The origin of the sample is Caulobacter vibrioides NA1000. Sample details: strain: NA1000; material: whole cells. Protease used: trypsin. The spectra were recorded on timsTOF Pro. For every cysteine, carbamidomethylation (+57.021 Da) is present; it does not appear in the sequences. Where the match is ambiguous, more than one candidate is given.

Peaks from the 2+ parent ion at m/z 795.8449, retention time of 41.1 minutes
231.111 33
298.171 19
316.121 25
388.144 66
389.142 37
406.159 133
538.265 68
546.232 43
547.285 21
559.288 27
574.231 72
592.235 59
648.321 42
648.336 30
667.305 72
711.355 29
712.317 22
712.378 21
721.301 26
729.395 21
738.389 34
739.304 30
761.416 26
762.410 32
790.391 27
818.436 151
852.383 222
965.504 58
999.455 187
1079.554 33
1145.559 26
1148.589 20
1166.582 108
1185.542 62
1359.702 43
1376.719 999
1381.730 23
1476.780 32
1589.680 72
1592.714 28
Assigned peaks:
538.265 → y4
667.305 → y5 +E
852.383 → y7 +GQ
999.455 → y8 +F
1185.542 → y9 +W
406.159 → b3 +EFE
592.235 → b4 +W
739.304 → b5 +F
388.144 → b3-H2O
574.231 → b4-H2O
721.301 → b5-H2O
Top hit: EFEWFGQESFER - probable, 90%
Molecular formula: C74H95N17O23
Cleavages seen: 5 of 11
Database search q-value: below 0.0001
Source protein: Enantioselective peptide amidase (CCNA_02558, A0A0H3C9E2)
Protein's organism: Caulobacter vibrioides
Probable co-eluting peptide: IVPLSNFGITTVDGR (2+), giving y5 547.285, y7 761.416, y8 818.436, y9 965.504, y10 1079.554, y11 1166.582, y13 1376.719